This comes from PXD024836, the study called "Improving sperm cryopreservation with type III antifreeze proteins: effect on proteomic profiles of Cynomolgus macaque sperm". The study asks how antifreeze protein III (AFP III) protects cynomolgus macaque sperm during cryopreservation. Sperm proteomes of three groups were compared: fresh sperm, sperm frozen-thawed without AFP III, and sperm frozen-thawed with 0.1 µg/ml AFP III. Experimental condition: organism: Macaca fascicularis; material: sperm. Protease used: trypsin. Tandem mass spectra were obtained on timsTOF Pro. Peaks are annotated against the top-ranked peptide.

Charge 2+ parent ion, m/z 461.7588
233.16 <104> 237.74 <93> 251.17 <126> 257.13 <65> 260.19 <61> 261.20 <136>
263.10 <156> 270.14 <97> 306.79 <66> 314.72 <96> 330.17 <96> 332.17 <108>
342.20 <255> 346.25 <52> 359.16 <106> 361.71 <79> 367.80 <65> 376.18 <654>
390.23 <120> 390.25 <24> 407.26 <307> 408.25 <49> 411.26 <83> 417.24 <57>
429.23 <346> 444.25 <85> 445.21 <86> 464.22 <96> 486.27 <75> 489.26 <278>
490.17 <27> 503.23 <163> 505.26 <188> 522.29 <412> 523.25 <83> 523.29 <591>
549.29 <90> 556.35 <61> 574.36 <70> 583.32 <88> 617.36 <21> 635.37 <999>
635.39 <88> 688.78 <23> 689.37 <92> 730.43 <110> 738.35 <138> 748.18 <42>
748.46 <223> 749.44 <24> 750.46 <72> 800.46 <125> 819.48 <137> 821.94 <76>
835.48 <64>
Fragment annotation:
| m/z | ion |
|---|---|
| 260.19 | y2 |
| 270.14 | b3-H2O |
| 376.18 | int(LDF) |
| 407.26 | y3 |
| 429.23 | int(SLLD) |
| 489.26 | int(LLDF) |
| 505.26 | y4-NH3 |
| 522.29 | y4 |
| 617.36 | y5-H2O |
| 635.37 | y5 |
| 730.43 | y6-H2O |
| 748.46 | y6 |
| 835.48 | y7 |
Shortlist:
1. SSLLDFLK (confidence 99%)
Modified residues: none; Formula: C43H71N9O13; Precursor error: -15.3 ppm; Observed mass: 921.503 Da; Specificity: one end was not made by the enzyme; Stretches of unproven order: L7-K8